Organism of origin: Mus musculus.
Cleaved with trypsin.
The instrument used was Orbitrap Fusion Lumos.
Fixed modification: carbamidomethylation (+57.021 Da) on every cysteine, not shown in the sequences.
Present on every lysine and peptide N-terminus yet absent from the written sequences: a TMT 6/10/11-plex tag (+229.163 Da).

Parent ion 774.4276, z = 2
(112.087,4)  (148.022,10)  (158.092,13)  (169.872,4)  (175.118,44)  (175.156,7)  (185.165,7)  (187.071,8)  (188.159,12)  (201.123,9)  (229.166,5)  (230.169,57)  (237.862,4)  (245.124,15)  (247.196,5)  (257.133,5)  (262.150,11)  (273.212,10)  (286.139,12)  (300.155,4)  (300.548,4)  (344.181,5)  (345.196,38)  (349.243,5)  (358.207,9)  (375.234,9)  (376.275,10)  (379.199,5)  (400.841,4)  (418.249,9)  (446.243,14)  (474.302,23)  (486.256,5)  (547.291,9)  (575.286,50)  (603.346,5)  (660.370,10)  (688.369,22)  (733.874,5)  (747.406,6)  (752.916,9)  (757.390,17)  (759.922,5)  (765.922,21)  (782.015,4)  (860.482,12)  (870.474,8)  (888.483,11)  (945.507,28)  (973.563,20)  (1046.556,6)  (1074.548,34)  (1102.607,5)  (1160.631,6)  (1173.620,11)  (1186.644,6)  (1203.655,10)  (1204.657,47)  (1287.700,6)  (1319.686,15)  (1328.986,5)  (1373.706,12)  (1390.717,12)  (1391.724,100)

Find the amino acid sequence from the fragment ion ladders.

Precursor record: m/z 774.4276 | charge 2+ | neutral mass 1546.841 Da.

From the C-terminus, the y series, with water plus one proton (19.018) as its origin:
y1 175.118: +156.100 = R
y2 262.150: +87.032 = S
y3 375.234: +113.084 = L/I
y4 474.302: +99.068 = V
y5 603.346: +129.044 = E
y6 660.370: +57.024 = G
y8 860.482: +200.112 = a gap, perhaps L/I + S, or T + V
y9 973.563: +113.081 = L/I
y10 1102.607: +129.044 = E
y11 1203.655: +101.048 = T
Interval from the last y ion to the full peptide (MH+): 344.19 = D with the terminal +229.16

b ions, from the N-terminus, starting at a proton (1.007):
b1 345.196: +344.189 = D with the terminal +229.16
b2 446.243: +101.047 = T
b3 575.286: +129.043 = E
b4 688.369: +113.083 = L/I
b6 888.483: +200.114 = a gap, perhaps L/I + S, or T + V
b7 945.507: +57.024 = G
b8 1074.548: +129.041 = E
b9 1173.620: +99.072 = V
End of the b ladder to MH+ - H2O: 356.22 = a gap of unknown composition

These steps get as far as DTEL[200.114 Da]GEVLSR, leaving the gaps open. Each L may be isoleucine.

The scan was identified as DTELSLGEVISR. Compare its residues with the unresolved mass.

- SL: calculated 200.116, observed 200.114
Whole peptide: calculated 1546.841 Da, measured 1546.841.

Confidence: 0.99
Assignments: 112.087 immonium R-NH3, 158.092 y1-NH3, 175.118 y1, 187.071 int GE, 201.123 int LS, 230.169 cleaved tag, 245.124 y2-NH3, 262.150 y2, 286.139 int GEV, 300.155 int LGE, 344.181 int TEL, 345.196 b1, 358.207 y3-NH3, 375.234 y3, 418.249 a2, 446.243 b2, 474.302 y4, 547.291 a3, 575.286 b3, 603.346 y5, 660.370 y6, 688.369 b4, 757.390 b5-H2O, 860.482 y8, 870.474 b6-H2O, 888.483 b6, 945.507 b7, 973.563 y9, 1046.556 a8, 1074.548 b8, 1102.607 y10, 1173.620 b9, 1203.655 y11